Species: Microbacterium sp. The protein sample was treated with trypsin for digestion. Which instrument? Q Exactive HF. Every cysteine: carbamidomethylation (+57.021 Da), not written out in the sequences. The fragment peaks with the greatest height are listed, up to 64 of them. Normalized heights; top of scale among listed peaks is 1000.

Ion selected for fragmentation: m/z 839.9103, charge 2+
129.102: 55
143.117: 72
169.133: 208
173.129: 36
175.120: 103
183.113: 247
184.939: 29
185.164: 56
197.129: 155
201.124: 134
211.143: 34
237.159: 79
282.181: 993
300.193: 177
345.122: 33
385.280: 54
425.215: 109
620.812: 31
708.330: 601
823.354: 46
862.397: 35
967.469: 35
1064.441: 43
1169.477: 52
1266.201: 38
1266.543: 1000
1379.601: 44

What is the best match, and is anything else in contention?
VTVIPSCVDPADYSR
Assignment confidence: very strong, 99%

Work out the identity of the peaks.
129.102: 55 ?
143.117: 72 ?
169.133: 208 ?
173.129: 36 a2
175.120: 103 y1
183.113: 247 b2-H2O
184.939: 29 ?
185.164: 56 ?
197.129: 155 ?
201.124: 134 b2
211.143: 34 internal-IP
237.159: 79 ?
282.181: 993 b3-H2O
300.193: 177 b3
345.122: 33 internal-PSC
385.280: 54 ?
425.215: 109 y3
620.812: 31 ?
708.330: 601 y6
823.354: 46 y7
862.397: 35 ?
967.469: 35 ?
1064.441: 43 y9-H2O
1169.477: 52 y10
1266.201: 38 ?
1266.543: 1000 y11
1379.601: 44 ?

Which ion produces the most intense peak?
m/z 1266.543 is labelled y11, which refers to the last 11 residues (PSCVDPADYSR), charge 1+.